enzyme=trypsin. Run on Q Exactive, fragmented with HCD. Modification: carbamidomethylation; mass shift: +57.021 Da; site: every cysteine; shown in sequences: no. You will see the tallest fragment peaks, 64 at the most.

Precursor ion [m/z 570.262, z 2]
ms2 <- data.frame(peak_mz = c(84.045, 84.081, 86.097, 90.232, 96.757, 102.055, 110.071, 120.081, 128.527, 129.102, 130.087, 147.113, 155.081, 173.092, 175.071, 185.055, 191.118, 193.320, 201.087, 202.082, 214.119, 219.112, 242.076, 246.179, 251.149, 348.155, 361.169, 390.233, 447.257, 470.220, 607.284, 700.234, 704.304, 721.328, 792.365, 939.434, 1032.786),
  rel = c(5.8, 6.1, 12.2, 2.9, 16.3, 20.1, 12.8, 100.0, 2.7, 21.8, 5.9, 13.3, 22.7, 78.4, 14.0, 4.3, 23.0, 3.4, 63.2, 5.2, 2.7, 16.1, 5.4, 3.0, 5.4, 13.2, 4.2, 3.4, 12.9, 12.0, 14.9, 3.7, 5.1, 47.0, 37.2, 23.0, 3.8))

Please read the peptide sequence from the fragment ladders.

The precursor is at m/z 570.262, its charge is 2+, and its neutral mass is 1138.509 Da.

y ladder as read from the C-terminus, with water plus a proton (19.018) as the base:
y1 147.113: +128.095 = K
y2 246.179: +99.066 = V
y4 390.233: +144.054 = a gap that may be G + S (this step gives no order)
y5 447.257: +57.024 = G
y6 607.284: +160.027 = C(+57.02)
y7 721.328: +114.044 = N
y8 792.365: +71.037 = A
y9 939.434: +147.069 = F
Interval from the last y ion to the full peptide (MH+): 200.08 = a gap that may be A + E (this step gives no order)

b-ion series, N-terminus onward, starting at 1.007 (a proton):
b2 201.087: +200.080 = a gap that may be A + E (this step gives no order)
b3 348.155: +147.068 = F

Sequence with mass gaps: [gap 200.080]FANCG[gap 144.054]VK.

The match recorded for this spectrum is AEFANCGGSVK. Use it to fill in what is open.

- AE: calculated 200.080, observed 200.080
- GS: calculated 144.053, observed 144.054
Whole peptide: calculated 1138.508 Da, measured 1138.509.

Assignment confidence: high
Interpreted peaks: 147.113 = y1 | 246.179 = y2 | 390.233 = y4 | 447.257 = y5 | 607.284 = y6 | 721.328 = y7 | 361.169 = y7(2+) | 792.365 = y8 | 939.434 = y9 | 470.220 = y9(2+) | 201.087 = b2 | 348.155 = b3 | 129.102 = y1-H2O | 130.087 = y1-NH3 | 704.304 = y7-NH3 | 173.092 = a2 | 191.118 = FA-CO internal | 202.082 = GGS internal | 219.112 = FA internal | 84.045 = Imm-E-H2O | 84.081 = Imm-K-NH3 | 102.055 = Imm-E | 120.081 = Imm-F